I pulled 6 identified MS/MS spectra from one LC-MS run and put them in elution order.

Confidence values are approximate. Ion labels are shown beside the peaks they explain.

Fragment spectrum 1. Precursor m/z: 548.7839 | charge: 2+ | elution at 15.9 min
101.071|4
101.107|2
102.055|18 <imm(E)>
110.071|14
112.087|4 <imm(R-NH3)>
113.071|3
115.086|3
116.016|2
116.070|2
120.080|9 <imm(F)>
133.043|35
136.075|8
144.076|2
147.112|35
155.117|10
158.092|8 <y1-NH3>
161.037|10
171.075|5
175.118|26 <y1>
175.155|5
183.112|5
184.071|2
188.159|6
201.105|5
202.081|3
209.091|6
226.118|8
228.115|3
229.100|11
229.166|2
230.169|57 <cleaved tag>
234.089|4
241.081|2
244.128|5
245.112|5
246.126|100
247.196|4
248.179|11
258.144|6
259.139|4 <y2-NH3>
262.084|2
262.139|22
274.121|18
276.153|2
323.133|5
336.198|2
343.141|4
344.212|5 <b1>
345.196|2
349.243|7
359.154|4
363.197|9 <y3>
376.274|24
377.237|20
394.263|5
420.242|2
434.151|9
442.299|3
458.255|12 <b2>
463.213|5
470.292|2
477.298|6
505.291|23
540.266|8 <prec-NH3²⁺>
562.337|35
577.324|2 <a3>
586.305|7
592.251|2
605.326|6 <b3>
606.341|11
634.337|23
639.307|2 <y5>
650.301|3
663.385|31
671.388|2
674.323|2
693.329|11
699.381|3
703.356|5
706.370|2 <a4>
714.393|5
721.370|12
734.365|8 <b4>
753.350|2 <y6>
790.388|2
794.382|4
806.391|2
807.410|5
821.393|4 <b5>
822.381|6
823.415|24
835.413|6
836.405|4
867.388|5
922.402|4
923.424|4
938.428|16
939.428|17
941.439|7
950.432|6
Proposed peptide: [+229.1629]-NNFESTR 0.90
Mods: a TMT 6/10/11-plex tag on the N-terminus; Calculated mass: 1095.5512 Da; Backbone bonds with an ion: 6 of 6; Protein match: Rho GTPase-activating protein 42 (ARHGAP42, A6NI28)

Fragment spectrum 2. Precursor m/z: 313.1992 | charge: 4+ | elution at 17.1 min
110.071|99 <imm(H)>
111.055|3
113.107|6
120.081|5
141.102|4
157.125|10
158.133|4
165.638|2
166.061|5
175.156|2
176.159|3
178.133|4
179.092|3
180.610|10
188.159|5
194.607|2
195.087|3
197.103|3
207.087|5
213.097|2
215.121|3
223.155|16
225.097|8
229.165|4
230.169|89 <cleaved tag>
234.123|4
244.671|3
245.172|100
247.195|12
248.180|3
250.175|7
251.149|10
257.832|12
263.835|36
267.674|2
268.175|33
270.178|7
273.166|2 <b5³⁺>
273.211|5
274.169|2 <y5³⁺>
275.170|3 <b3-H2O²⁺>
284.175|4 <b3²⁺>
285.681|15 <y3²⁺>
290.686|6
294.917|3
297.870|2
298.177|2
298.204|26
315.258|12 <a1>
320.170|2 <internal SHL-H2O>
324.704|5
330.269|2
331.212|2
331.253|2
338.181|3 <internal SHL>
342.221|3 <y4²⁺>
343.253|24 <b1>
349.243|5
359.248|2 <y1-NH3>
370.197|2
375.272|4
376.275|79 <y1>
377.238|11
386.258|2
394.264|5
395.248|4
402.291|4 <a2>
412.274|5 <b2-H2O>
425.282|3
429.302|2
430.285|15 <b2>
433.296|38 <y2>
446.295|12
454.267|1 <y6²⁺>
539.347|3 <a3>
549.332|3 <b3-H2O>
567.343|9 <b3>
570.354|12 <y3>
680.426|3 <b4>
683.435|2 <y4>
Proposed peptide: [+229.1629]-LSHLHGK[+229.1629] 0.99
Mods: a TMT 6/10/11-plex tag on the N-terminus and a TMT 6/10/11-plex tag on K7; Calculated mass: 1248.7708 Da; Backbone bonds with an ion: 6 of 6; Protein match: WD repeat-containing protein 43 (WDR43, Q15061)

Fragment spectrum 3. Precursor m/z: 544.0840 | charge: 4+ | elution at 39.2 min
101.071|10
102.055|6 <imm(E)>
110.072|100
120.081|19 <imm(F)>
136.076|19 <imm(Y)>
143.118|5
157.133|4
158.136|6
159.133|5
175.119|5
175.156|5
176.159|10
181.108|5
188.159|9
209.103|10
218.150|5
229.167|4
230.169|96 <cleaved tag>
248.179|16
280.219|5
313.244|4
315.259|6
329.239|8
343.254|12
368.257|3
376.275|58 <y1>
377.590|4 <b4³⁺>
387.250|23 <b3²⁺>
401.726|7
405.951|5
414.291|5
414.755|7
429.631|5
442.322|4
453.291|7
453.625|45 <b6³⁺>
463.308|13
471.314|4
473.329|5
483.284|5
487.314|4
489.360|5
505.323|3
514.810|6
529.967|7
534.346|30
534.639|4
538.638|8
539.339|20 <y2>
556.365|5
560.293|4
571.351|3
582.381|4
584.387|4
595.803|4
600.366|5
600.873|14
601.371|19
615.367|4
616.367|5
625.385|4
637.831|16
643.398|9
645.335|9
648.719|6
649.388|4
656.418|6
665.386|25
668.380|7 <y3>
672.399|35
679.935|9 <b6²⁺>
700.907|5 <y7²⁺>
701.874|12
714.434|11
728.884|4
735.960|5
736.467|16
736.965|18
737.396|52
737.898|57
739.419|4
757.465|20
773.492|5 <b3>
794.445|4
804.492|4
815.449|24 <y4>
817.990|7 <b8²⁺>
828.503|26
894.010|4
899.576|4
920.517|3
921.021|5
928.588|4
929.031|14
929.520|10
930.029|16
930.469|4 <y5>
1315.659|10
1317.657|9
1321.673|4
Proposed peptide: [+229.1629]-K[+229.1629]ADK[+229.1629]LDFEYK[+229.1629] 0.99
Mods: a TMT 6/10/11-plex tag on the N-terminus, a TMT 6/10/11-plex tag on K1, a TMT 6/10/11-plex tag on K4 and a TMT 6/10/11-plex tag on K10; Calculated mass: 2172.2966 Da; Backbone bonds with an ion: 7 of 9; Protein match: Protein Hook homolog 3 (HOOK3, Q86VS8)

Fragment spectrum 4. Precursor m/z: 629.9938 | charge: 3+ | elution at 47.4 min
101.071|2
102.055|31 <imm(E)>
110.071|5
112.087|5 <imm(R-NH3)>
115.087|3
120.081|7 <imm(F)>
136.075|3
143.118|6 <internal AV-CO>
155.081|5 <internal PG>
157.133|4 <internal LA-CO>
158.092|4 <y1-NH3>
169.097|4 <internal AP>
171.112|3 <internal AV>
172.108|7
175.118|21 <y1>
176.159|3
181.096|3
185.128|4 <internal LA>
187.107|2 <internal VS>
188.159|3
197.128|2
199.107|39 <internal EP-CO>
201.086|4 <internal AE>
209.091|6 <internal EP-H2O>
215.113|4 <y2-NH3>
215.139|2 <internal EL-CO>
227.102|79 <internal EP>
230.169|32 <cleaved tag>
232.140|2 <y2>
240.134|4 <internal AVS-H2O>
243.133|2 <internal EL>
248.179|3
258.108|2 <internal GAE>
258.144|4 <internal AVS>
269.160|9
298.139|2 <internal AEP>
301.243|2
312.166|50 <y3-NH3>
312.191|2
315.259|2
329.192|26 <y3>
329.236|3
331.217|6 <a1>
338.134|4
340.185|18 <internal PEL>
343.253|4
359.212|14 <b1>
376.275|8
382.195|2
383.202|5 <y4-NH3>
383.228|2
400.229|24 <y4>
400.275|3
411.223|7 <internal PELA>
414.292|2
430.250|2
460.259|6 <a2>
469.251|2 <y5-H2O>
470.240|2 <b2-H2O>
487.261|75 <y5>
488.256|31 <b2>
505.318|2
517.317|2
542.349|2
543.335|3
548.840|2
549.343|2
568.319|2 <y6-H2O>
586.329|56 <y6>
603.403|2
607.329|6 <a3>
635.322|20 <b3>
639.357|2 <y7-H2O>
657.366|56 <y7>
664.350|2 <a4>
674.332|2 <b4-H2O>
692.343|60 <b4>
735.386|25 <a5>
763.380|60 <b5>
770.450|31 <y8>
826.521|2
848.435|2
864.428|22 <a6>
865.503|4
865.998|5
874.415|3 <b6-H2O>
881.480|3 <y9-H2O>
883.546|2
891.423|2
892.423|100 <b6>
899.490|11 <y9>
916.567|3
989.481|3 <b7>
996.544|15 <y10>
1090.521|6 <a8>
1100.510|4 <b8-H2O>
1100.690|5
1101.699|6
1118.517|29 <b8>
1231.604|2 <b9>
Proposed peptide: [+229.1629]-EEFGAEPELAVSAPGR 0.99
Mods: a TMT 6/10/11-plex tag on the N-terminus; Calculated mass: 1886.9577 Da; Backbone bonds with an ion: 15 of 15; Protein match: Galactokinase (GALK1, P51570)

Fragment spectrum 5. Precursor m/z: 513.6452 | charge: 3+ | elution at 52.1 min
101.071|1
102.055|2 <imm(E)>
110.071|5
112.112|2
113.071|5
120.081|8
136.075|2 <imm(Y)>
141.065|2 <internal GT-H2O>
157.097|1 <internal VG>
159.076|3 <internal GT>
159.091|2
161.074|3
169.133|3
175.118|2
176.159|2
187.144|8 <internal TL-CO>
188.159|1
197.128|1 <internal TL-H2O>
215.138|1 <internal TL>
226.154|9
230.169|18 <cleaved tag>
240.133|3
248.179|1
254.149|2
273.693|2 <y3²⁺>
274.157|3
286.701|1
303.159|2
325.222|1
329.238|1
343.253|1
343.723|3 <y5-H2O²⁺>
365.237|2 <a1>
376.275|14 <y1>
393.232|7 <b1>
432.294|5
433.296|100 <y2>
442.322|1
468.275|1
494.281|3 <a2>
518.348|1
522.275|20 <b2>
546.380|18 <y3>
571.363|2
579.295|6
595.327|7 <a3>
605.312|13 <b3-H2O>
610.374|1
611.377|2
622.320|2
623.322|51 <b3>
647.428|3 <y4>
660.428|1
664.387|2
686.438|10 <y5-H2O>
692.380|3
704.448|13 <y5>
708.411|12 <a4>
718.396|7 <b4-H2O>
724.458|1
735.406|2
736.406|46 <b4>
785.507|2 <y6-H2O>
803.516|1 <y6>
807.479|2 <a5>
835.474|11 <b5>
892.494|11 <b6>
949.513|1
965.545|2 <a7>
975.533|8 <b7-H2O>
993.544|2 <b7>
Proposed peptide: [+229.1629]-YETLVGTIGK[+229.1629] 0.99
Mods: a TMT 6/10/11-plex tag on the N-terminus and a TMT 6/10/11-plex tag on K10; Calculated mass: 1537.9121 Da; Backbone bonds with an ion: 9 of 9; Protein match: M-phase phosphoprotein 6 (MPHOSPH6, Q99547)

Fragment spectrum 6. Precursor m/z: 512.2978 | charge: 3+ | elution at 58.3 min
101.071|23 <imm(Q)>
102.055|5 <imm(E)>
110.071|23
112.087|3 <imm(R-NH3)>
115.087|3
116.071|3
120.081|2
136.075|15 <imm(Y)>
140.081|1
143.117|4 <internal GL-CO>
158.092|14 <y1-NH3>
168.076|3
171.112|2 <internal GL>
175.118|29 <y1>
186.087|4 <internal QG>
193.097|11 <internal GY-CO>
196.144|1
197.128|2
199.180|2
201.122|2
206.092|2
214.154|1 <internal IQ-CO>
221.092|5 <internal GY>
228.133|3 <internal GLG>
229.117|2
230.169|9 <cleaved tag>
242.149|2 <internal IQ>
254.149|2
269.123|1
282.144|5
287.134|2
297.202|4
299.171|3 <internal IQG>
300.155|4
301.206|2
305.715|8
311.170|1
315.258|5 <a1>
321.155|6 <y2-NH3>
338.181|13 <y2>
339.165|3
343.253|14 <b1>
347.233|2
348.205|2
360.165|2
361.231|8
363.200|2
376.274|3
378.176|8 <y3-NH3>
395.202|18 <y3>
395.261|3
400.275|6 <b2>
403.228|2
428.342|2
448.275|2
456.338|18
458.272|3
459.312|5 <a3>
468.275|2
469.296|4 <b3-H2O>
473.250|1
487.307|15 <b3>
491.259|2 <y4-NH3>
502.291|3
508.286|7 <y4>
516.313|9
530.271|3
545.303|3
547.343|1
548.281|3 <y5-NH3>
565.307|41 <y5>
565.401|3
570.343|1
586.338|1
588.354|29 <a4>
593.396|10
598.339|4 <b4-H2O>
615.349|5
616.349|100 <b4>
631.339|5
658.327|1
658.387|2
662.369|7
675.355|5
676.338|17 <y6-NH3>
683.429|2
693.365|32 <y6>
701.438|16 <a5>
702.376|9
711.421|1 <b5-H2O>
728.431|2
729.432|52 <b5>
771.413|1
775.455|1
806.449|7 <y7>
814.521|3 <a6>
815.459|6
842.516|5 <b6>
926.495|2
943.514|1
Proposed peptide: [+229.1629]-LGSELIQGLGYR 0.99
Mods: a TMT 6/10/11-plex tag on the N-terminus; Calculated mass: 1533.8718 Da; Backbone bonds with an ion: 11 of 11; Protein match: Cell surface hyaluronidase CEMIP2 (CEMIP2, Q9UHN6)
Another precursor seems to contribute: [+229.1629]-LLHQLADLVER, charge 3, m/z 512.64; its peaks: 403.228 y3, 456.338 b2, 516.313 y4, 593.396 b3, 631.339 y5, 702.376 y6, 815.459 y7, 943.514 y8

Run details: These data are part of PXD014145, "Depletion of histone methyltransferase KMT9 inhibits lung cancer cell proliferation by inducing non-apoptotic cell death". Taxonomy: Homo sapiens. Recorded for this sample: strain: A549; material: cells; time: 3 days after transfection; medium: DMEM with 10% fetal calf serum; mixed conditions: siControl and siKMT9alpha knock-down, 4 replicates each. Proteins were cut into peptides with trypsin. MS2 spectra: HCD, acquired on Q Exactive.